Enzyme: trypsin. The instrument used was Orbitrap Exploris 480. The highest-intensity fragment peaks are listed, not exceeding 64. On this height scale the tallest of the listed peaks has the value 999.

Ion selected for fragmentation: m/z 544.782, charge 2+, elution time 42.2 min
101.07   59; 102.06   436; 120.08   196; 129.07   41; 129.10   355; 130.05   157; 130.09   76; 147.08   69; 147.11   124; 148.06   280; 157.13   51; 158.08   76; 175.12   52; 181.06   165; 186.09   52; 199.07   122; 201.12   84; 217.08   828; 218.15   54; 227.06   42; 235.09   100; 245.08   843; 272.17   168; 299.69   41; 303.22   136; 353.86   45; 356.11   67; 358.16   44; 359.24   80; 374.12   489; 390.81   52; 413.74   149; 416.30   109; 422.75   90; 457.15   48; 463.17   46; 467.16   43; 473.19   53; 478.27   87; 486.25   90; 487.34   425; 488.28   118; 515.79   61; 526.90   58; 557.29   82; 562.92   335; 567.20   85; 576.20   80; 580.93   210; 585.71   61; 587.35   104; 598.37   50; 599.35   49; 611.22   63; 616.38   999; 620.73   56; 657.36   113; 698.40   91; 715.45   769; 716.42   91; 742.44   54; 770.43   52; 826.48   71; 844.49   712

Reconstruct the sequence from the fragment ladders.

The precursor is at m/z 544.782, its charge is 2+, and its neutral mass is 1087.549 Da.

y ladder (C-terminus first), start = water + proton (19.018):
y1 147.11: +128.09 = K
y2 303.22: +156.11 = R
y3 416.30: +113.08 = L/I
y4 487.34: +71.04 = A
y5 616.38: +129.04 = E
y6 715.45: +99.07 = V
y7 844.49: +129.04 = E
The last y ion falls 244.07 short of MH+, which corresponds to maybe D + E; order not shown

In the b series, reading runs from the N-terminus and begins at a proton (1.007):
b2 245.08: +244.07 = maybe D + E, or M(+15.99) + P; order not shown
b3 374.12: +129.04 = E
b4 473.19: +99.07 = V

So far the sequence reads {244.07}EVEALRK, with masses in place of the unread parts. Leu and Ile weigh the same, so both are written L.

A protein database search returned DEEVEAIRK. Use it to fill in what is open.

244.07 = DE (calculated 244.070)
Its calculated mass is 1087.551 Da, and the precursor gives 1087.549.

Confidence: confident
Annotated peaks: 102.06 is immonium E, 129.10 is y1-18, 130.09 is y1-17, 147.11 is y1, 217.08 is a2, 227.06 is b2-18, 245.08 is b2, 299.69 is y5-18^2+, 303.22 is y2, 356.11 is b3-18, 358.16 is int EEV, 374.12 is b3, 413.74 is y7-18^2+, 416.30 is y3, 422.75 is y7^2+, 473.19 is b4, 478.27 is y8-18^2+, 487.34 is y4, 598.37 is y5-18, 599.35 is y5-17, 616.38 is y5, 715.45 is y6, 826.48 is y7-18, 844.49 is y7